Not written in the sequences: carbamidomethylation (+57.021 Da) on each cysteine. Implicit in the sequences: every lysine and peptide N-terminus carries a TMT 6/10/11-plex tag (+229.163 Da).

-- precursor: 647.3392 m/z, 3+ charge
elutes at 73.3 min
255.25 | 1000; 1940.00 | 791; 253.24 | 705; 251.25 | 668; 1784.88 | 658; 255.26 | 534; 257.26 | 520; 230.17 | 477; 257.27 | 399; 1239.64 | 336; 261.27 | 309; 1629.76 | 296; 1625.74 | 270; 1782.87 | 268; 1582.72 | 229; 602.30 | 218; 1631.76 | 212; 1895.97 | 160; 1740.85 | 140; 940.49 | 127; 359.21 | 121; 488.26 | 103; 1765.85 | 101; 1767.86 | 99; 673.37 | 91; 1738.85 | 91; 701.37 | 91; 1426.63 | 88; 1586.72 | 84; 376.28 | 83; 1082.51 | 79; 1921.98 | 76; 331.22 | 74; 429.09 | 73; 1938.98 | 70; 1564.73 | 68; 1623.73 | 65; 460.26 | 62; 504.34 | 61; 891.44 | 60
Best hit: EENVPTTPTSEQK plus a sodium ion in place of a proton (+21.982 Da), site not determined
Confidence: weak
Observed mass: 1938.996 Da
Explained peaks:
ion	m/z
precursor+	1940.00
cleaved tag	230.17
y9+	1239.64
b3+	602.30
y6+	940.49
b1+	359.21
b2+	488.26
a4+	673.37
b4+	701.37
y1+	376.28
a1+	331.22
b12+	1564.73
a2+	460.26
y2+	504.34

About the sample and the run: The sample was taken from Cyprinodon variegatus. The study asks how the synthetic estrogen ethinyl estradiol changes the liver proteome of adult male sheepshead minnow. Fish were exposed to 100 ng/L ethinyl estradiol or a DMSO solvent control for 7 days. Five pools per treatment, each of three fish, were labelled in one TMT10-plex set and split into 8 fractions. Recorded for this sample: run type: fraction series; material: liver; sex: male; TMT mix: 5 ethinyl estradiol 100 ng/L pools and 5 solvent control (DMSO) pools; time: 7 days exposure. The digesting enzyme was trypsin. Measurements were performed with LTQ Orbitrap Elite as the instrument.